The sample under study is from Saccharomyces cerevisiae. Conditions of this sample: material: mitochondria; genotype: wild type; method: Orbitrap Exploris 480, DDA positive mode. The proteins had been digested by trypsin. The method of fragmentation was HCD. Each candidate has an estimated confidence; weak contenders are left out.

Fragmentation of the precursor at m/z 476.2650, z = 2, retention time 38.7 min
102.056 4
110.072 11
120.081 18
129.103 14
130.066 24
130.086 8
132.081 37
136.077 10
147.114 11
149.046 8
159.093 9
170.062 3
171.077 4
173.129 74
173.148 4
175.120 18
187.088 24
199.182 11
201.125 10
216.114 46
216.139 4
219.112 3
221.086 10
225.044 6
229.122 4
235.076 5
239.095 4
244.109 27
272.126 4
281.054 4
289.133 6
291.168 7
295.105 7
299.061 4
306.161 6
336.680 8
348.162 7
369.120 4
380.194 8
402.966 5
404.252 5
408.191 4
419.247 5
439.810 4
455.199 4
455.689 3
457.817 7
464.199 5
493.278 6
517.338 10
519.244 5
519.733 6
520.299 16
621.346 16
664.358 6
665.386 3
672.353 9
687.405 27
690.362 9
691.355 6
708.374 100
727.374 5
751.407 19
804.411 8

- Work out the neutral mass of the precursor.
  From (m/z − 1.00728) × 2 we get 950.515 Da.

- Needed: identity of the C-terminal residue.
  K, that is, lysine.

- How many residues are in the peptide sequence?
  It contains 9 residues.

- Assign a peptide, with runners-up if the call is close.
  {"SLSM[+15.9949]ILGSK": "99%"}

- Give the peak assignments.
  - 173.129: a2
- 687.405: y7-CH4SO
- 751.407: y7
- 129.103: y1-H2O
- 147.114: y1
- 201.125: b2
- 517.338: y5
- 130.086: y1-NH3
- 291.168: y3
- 404.252: y4
Apparently also in the isolation window: GWSTTIMR/2 at m/z 476.24, with y1 175.120, b2 244.109, y2 306.161, y3 419.247, y4 520.299, y5 621.346, y6 708.374